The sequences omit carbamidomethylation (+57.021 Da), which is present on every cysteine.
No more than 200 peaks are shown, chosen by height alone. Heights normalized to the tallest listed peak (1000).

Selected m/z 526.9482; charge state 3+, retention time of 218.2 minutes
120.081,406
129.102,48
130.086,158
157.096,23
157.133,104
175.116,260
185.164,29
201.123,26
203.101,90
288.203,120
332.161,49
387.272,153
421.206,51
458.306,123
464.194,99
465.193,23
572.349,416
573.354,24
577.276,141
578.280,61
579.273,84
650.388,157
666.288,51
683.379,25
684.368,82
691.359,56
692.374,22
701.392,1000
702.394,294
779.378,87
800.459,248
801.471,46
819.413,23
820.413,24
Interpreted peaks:
120.081  Imm-F
175.116  y1
203.101  b2
288.203  y2
332.161  b3-18
387.272  y3
421.206  b4
458.306  y4
464.194  internal FAMN
465.193  internal FAMN M+1
572.349  y5
573.354  y5 M+1
666.288  b6
683.379  y6-18
684.368  y6-17
701.392  y6
702.394  y6 M+1
779.378  b7
800.459  y7
Suggested sequence: TTFAMNLVENAVLR
Posterior probability: 0.99
Molecular formula: C69H115N19O21S | Monoisotopic mass: 1577.8236 Da | Precursor error: -0.5 ppm | Matched intensity: 78% | Bond coverage: 10 of 13 | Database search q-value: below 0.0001 | Neutral mass: 1577.823 Da

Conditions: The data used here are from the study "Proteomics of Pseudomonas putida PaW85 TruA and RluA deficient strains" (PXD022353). organism=Pseudomonas putida KT2440. Sample conditions: strain: PaW85 (KT2440 isogenic); material: whole cells; genotype: rluA deletion; medium: M9 glucose + casamino acids; time: mid-log phase. The proteins underwent trypsin digestion. The instrument in this experiment was LTQ Orbitrap XL.